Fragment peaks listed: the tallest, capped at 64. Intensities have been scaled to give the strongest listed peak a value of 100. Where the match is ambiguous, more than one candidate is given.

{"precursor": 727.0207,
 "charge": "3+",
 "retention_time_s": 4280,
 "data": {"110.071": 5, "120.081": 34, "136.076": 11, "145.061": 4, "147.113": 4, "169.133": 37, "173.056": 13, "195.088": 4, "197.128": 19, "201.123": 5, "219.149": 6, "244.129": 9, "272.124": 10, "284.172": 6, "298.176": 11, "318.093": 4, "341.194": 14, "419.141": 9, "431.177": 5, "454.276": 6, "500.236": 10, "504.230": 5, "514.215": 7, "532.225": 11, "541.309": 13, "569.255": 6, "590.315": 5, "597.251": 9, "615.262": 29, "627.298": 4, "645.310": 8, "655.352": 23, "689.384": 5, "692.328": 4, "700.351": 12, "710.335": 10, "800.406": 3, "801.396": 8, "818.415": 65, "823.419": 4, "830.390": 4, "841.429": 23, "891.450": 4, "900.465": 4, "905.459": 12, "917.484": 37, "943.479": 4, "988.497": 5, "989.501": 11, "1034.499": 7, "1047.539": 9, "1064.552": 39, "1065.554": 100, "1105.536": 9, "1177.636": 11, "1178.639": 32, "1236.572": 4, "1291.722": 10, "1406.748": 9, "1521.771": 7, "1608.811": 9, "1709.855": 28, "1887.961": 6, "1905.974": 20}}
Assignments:
m/z 147.113: y1 +K
m/z 590.315: y5
m/z 689.384: y6 +V
m/z 905.459: y8 +SE
m/z 1034.499: y9 +E
m/z 1105.536: y10 +A
m/z 1236.572: y11 +M
m/z 830.390: b8
m/z 943.479: b9 +L
m/z 801.396: y7-NH3
m/z 627.298: b6-NH3
Peptide call: NSSLIEEGLMAESEVENTVK (prob. 98%)
Modified residues: none
Monoisotopic mass: 2178.0362 Da
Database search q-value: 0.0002
Measured neutral mass: 2178.040 Da
Cleavage: one end was not made by the enzyme
Order not fixed by the main ion series: N1-G8, S13-E14, E16-V19

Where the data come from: Proteolysis: trypsin. MS used: Orbitrap Exploris 480.